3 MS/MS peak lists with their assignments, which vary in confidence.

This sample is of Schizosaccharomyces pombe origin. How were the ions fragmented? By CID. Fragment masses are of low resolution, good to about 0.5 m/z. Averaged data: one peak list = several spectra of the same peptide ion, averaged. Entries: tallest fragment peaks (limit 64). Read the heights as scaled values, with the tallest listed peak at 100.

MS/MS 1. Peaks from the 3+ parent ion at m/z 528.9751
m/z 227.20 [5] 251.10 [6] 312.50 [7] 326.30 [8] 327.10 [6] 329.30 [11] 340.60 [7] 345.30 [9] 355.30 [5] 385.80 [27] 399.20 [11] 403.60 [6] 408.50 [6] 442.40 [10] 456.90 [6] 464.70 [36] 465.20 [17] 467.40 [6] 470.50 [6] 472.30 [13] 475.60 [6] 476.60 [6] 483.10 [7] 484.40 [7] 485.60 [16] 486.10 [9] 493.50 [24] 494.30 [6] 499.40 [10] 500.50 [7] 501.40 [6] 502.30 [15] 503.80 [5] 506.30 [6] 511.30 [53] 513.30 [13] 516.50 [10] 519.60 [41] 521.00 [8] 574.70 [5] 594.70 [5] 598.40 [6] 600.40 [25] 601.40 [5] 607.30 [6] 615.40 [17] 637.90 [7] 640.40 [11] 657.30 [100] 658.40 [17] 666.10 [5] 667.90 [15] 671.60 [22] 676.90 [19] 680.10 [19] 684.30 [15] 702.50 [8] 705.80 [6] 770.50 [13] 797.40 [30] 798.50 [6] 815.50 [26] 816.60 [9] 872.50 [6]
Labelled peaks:
329.30: y6^2
355.30: b3
385.80: y7^2
442.40: y8^2
464.70: b8^2
472.30: y4
486.10: y9^2
493.50: b9^2
502.30: b4
598.40: b5-NH3
600.40: y5
601.40: y5 iso1
615.40: b5
657.30: y6
658.40: y6 iso1
671.60: b12^2
680.10: y12^2
702.50: b6
770.50: y7
815.50: b7
816.60: b7 iso1
Best hit: ILQFLSILGQNNPK - 99%
Monoisotopic mass: 1583.9035 Da
Share of listed intensity explained: 48%

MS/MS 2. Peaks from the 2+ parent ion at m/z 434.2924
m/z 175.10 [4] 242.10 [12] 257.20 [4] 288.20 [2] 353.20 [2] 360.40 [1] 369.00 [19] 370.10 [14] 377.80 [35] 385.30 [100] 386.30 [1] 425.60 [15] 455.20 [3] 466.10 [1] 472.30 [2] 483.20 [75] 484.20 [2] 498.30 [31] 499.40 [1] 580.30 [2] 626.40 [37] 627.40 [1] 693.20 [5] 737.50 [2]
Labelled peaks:
175.10: y1
242.10: b2
257.20: y4^2
288.20: y2
377.80: y6^2
385.30: y3
386.30: y3 iso1
455.20: a4
483.20: b4
484.20: b4 iso1
580.30: b5
626.40: y5
627.40: y5 iso1
Best hit: LKIQPLR - 80%; alternatively LKQIPLR - 15%

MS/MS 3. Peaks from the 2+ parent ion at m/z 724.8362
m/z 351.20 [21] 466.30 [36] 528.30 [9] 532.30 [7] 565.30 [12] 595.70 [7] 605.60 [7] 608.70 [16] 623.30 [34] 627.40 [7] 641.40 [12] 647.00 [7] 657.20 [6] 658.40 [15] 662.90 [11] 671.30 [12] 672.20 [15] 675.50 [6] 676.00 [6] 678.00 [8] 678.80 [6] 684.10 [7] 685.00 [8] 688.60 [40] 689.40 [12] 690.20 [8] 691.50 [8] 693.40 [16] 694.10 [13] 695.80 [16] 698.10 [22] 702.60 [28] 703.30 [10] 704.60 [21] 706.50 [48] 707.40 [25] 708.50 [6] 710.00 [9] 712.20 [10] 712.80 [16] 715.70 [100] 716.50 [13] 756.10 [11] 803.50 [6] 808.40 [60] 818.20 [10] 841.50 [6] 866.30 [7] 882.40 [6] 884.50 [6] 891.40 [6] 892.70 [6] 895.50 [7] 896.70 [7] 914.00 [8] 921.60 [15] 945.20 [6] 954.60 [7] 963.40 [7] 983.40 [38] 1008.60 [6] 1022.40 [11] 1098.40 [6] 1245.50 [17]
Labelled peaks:
351.20: y3
466.30: y4
528.30: b6
565.30: y5
623.30: b7-H2O
641.40: b7
675.50: y6-H2O
693.40: y6
715.70: precursor-H2O^2
808.40: y7
866.30: b9-H2O
884.50: b9
921.60: y8
983.40: b10
1022.40: y9
1098.40: b11
1245.50: b12
Best hit: Q[-17.0265]GGSNTLDQVDFGK - 99%
Monoisotopic mass: 1447.6579 Da
Share of listed intensity explained: 42%